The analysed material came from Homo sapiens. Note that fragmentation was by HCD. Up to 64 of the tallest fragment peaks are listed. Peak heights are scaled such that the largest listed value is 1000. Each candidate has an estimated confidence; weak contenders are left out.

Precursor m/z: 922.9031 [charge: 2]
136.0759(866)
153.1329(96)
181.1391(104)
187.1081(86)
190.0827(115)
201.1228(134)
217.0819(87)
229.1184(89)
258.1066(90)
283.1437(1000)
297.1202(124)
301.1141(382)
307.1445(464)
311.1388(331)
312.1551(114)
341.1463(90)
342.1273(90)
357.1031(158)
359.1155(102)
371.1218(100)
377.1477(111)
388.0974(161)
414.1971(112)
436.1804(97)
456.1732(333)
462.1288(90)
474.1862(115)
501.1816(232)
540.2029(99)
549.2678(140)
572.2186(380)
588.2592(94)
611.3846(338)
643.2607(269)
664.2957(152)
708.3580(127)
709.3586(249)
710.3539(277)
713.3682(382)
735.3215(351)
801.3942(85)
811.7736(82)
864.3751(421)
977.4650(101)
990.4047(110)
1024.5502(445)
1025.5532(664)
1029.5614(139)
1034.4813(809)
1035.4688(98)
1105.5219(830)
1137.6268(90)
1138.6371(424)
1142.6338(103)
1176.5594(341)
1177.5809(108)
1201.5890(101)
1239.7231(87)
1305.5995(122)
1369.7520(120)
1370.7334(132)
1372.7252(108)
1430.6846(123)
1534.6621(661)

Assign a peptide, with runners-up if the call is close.
YFGGDEAAGLEADLEC(cam)K [0.99]

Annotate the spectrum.
307.14: y2; 436.18: y3; 549.27: y4; 664.30: y5; 735.32: y6; 864.38: y7; 977.47: y8; 1034.48: y9; 1105.52: y10; 1176.56: y11; 1305.60: y12; 1534.66: y15; 311.14: b2; 540.20: b5; 283.14: a2; 201.12: internal-DL-CO; 229.12: internal-DL; 377.15: internal-FGGD; 136.08: Y immonium

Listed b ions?
b2 and b5.

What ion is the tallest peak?
m/z 283.1437 is due to a2, that is, the first 2 residues (YF), charge 1+, minus CO.

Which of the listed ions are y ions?
y2, y3, y4, y5, y6, y7, y8, y9, y10, y11, y12 and y15.

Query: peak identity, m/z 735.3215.
m/z 735.3215, ion y6, the last 6 residues (ADLECK), charge 1+.